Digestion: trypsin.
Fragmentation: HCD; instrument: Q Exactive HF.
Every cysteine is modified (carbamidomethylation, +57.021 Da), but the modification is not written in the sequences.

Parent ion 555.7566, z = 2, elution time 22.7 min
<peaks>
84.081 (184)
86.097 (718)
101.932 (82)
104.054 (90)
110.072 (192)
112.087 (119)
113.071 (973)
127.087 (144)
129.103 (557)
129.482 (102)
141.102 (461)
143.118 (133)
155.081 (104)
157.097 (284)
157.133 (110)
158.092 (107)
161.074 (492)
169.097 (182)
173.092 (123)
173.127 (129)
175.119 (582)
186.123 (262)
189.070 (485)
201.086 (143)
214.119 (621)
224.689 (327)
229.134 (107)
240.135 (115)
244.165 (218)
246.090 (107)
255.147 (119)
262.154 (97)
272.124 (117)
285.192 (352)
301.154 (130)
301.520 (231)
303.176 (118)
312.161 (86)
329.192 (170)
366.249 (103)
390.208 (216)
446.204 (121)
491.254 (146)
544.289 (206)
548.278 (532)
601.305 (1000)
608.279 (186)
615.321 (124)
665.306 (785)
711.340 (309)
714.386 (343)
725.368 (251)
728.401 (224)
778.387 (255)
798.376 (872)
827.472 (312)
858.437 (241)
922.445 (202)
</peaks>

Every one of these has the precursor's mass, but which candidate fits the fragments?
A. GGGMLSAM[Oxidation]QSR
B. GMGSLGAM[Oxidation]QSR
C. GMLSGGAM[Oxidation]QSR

Candidate B.

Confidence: 0.99
Interpreted peaks: 86.10: immonium L/I; 104.05: immonium M; 112.09: immonium R-NH3; 158.09: y1-NH3; 161.07: a2; 175.12: y1; 189.07: b2; 246.09: b3; 262.15: y2; 390.21: y3; 446.20: b5; 601.31: y6-CH4SO; 608.28: y5; 665.31: y6; 714.39: y7-CH4SO; 778.39: y7; 922.45: y9
Likely co-fragmented peptide: VGGVSYGTGTGR [z=2] - 157.10: b2; 214.12: b3; 491.25: y5; 548.28: y6; 711.34: y7; 798.38: y8